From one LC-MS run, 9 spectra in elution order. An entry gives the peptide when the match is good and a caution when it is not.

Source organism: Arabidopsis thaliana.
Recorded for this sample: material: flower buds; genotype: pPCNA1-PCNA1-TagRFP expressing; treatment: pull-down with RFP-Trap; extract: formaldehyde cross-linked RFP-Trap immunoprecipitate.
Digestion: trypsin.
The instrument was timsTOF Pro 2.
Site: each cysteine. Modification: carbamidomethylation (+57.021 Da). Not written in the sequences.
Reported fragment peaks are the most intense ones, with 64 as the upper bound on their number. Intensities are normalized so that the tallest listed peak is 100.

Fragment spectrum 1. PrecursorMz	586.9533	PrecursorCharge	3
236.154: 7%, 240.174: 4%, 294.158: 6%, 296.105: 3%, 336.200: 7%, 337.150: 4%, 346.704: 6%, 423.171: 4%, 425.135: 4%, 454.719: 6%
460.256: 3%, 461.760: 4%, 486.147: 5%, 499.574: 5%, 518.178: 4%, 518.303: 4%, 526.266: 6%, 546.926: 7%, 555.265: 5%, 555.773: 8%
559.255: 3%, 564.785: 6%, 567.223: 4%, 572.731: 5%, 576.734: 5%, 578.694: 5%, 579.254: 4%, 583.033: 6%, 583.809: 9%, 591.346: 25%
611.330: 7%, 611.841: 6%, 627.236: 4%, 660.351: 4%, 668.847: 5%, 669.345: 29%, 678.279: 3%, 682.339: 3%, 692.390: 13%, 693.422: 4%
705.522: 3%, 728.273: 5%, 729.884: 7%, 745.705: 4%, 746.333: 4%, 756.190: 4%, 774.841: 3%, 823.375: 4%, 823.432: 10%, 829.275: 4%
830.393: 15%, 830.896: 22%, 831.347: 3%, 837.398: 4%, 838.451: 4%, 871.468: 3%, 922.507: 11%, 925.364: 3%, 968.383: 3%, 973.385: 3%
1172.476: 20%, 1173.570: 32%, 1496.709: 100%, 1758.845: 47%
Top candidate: VYCN[Deamidated]GELVMTTGGTKK, firm, 99%
Annotation: 591.35 y6, 692.39 y7, 346.70 y7^2+, 823.43 y8, 922.51 y9, 461.76 y9^2+, 518.30 y10^2+, 611.33 y12^2+, 668.85 y13^2+, 1496.71 y14, 499.57 y14^3+, 830.39 y15^2+, 423.17 b3, 1758.85 prec, 830.90 y15^2+ M+1

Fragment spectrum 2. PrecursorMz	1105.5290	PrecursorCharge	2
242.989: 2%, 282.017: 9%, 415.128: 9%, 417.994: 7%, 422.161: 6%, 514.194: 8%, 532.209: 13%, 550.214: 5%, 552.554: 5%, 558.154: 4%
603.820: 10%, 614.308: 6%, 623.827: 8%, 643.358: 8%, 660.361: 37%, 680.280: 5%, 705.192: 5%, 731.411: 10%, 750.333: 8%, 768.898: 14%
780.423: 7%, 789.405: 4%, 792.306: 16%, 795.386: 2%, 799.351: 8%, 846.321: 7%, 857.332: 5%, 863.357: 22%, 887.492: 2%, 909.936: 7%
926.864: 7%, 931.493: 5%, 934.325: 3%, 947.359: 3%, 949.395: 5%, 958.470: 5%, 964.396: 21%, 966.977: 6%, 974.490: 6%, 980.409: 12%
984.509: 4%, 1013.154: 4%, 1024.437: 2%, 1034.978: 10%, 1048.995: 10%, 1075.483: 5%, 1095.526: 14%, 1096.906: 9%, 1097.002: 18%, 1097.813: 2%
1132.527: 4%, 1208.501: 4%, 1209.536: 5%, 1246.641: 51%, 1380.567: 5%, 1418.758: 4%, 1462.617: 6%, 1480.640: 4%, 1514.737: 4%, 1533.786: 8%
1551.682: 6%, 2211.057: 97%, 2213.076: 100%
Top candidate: DM[Oxidation]STVQNATPFN[Deamidated]GVAPSTTVR, fair, 75%
Annotation: 660.36 y6, 731.41 y7, 887.49 y9, 1246.64 y12, 623.83 y12^2+, 974.49 y19^2+, 550.21 b5, 792.31 b7, 863.36 b8, 964.40 b9, 1380.57 b13, 984.51 y10-18, 1514.74 y15-18, 532.21 b5-18, 799.35 b8-64, 846.32 b8-17, 947.36 b9-17, 1462.62 b14-17, 1097.00 prec-17^2+

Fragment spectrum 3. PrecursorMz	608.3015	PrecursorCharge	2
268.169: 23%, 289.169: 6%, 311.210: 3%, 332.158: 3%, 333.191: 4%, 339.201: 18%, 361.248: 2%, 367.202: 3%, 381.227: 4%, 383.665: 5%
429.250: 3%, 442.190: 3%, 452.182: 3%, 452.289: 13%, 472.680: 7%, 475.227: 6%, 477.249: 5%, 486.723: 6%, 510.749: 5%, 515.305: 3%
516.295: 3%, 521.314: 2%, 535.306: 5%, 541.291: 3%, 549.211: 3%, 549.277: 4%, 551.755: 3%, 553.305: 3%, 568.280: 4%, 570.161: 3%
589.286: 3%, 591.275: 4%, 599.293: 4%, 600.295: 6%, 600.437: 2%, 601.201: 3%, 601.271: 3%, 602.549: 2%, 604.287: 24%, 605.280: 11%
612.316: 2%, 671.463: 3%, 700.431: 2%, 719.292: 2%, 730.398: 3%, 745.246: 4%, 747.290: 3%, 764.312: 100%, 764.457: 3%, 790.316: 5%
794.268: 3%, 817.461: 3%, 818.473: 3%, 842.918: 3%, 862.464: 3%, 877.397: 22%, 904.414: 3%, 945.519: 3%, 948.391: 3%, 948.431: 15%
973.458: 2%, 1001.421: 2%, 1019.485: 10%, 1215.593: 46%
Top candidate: [Delta:H(2)C(2)]-LGAAICWENR, tentative, 55% / [Delta:H(2)C(2)]-IGAAICWENR, speculative, 35%
Annotation, taking the likeliest candidate: 604.29 y4, 764.31 y5, 877.40 y6, 948.43 y7, 1019.49 y8, 268.17 b3, 339.20 b4, 452.29 b5, 612.32 b6, 747.29 y5-17, 311.21 a4, 599.29 prec-18^2+, 1215.59 prec

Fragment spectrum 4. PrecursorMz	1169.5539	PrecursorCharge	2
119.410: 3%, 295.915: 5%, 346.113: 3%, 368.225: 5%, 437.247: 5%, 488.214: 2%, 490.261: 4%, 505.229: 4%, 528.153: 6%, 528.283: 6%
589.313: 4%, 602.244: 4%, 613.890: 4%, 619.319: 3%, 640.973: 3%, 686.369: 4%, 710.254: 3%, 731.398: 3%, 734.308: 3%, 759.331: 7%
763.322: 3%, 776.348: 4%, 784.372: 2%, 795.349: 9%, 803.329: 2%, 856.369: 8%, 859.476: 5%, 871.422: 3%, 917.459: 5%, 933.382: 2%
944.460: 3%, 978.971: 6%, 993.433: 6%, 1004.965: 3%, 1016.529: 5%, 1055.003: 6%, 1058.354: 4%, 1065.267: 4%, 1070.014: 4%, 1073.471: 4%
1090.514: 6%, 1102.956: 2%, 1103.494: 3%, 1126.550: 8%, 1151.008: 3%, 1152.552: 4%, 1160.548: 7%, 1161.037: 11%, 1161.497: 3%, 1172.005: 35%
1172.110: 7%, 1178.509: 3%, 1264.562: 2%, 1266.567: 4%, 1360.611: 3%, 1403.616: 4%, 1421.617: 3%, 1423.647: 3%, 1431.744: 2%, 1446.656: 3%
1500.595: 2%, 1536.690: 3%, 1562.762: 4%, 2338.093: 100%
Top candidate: SAATSSN[Deamidated]GVDSLSSGVDALQISDR, good, 85%
Annotation: 490.26 y4, 731.40 y6, 917.46 y8, 1016.53 y9, 1562.76 y15, 1055.00 y21^2+, 1090.51 y22^2+, 505.23 b6, 776.35 b9, 1178.51 b13, 1421.62 b16, 1536.69 b17, 602.24 b7-18, 1073.47 b12-18, 1161.50 b13-17, 1403.62 b16-18, 1160.55 prec-18^2+, 1161.04 prec-17^2+, 2338.09 prec

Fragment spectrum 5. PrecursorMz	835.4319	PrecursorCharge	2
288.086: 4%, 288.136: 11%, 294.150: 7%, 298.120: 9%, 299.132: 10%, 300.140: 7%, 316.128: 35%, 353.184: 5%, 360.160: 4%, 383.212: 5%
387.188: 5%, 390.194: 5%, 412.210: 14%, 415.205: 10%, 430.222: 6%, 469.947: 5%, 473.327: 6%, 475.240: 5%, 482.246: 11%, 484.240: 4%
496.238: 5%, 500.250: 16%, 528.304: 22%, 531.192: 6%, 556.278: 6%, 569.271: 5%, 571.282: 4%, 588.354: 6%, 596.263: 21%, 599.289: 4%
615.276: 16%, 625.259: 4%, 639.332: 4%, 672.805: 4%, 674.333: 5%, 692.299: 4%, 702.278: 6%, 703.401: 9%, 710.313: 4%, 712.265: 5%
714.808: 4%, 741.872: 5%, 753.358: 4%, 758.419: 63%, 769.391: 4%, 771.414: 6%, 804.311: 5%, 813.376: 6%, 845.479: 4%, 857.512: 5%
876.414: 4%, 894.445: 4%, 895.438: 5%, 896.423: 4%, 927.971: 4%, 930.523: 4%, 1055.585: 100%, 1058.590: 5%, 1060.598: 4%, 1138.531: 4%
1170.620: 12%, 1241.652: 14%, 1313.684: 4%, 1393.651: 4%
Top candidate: EWLADPTVGNN[Deamidated]AIIR, tentative, 45% / EWLADPTVGN[Deamidated]NAIIR, tentative, 40%
Annotation, taking the likeliest candidate: 758.42 y7, 1055.59 y10, 528.30 y10^2+, 1170.62 y11, 1241.65 y12, 316.13 b2, 500.25 b4, 615.28 b5, 813.38 b7, 298.12 b2-18, 482.25 b4-18, 894.45 b8-18, 288.14 a2

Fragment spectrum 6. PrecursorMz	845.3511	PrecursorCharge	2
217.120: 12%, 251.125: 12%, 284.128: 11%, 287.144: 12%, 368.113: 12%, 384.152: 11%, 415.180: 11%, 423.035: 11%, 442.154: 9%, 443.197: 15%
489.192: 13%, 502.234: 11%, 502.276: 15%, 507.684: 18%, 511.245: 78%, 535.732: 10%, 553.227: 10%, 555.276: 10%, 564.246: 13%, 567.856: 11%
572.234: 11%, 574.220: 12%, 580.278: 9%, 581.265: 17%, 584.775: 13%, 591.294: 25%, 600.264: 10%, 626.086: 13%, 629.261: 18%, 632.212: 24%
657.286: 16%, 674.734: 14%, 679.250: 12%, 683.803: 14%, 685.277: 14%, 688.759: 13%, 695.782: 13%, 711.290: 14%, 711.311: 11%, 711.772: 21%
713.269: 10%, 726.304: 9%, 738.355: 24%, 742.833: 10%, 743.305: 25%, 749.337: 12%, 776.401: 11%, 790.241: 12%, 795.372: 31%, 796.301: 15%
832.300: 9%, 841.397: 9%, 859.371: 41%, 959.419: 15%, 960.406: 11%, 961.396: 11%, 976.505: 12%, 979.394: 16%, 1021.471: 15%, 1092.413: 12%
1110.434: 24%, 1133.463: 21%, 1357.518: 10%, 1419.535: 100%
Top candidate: ADDGGDTVTFMFESPT, fair, 80%
Annotation: 217.12 y2, 711.31 y6, 959.42 y8, 632.21 b7, 979.39 b10, 1110.43 b11, 415.18 y4-18, 713.27 b8-18, 961.40 b10-18, 1092.41 b11-18

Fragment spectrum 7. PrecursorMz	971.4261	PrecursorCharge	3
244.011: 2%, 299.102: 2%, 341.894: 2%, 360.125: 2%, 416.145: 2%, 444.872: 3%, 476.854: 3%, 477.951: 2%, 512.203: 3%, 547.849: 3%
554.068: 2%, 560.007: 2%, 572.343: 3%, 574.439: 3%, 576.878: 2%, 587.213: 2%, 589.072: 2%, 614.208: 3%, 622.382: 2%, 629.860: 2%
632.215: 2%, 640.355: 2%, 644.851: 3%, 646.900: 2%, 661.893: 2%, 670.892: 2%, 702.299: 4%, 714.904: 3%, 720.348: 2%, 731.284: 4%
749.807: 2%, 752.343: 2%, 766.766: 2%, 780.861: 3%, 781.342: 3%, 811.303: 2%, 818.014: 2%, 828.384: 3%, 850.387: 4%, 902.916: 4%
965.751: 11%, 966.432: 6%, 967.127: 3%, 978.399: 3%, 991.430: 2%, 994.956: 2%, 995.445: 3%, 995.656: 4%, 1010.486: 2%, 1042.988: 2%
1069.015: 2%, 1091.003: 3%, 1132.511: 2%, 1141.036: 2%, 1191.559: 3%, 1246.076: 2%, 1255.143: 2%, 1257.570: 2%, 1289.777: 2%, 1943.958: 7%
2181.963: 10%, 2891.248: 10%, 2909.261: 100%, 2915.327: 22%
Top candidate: ADDGGDTVTFMFESPTQ[Deamidated]DKIADFEM[Oxidation]K, tentative, 40%
Annotation: 720.35 y12^2+, 828.38 y14^2+, 2181.96 y18, 1141.04 y19^2+, 1191.56 y20^2+, 416.15 b5, 632.22 b7, 731.28 b8, 1132.51 y19-17^2+, 614.21 b7-18, 965.75 prec-17^3+

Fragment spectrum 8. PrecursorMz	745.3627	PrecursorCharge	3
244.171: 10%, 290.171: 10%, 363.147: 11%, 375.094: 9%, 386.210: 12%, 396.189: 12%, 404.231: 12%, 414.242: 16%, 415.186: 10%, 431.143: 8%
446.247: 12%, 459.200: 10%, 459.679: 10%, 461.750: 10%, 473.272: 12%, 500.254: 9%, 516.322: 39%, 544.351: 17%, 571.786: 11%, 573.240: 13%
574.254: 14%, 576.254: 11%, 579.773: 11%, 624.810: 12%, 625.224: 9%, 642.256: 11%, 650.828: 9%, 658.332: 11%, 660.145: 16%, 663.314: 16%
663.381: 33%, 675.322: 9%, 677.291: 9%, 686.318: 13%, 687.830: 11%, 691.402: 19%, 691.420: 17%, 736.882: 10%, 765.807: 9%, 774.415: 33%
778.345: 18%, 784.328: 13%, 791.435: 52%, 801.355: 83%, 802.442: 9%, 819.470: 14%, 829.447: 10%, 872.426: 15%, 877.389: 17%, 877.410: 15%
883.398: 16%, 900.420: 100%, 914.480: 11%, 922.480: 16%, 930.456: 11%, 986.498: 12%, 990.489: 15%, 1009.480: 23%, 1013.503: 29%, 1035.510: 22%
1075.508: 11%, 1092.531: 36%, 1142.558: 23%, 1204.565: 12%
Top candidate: unassigned

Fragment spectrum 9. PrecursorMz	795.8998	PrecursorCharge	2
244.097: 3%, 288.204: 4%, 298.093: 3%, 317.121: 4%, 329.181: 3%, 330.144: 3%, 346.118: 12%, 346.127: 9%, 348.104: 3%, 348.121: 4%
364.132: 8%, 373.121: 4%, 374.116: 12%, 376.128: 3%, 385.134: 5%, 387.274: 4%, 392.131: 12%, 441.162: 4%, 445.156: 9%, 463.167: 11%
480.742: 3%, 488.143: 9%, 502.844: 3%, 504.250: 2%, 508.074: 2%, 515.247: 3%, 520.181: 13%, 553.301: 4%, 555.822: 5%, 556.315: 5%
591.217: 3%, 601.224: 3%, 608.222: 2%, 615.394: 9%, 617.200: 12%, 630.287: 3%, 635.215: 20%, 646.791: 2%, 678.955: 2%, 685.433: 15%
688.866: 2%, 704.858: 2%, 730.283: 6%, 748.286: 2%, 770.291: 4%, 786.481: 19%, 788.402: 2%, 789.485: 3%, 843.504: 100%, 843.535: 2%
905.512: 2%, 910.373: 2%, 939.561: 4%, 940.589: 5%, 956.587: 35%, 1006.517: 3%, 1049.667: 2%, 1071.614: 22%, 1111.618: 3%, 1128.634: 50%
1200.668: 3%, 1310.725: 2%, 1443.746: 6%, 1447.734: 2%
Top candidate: none found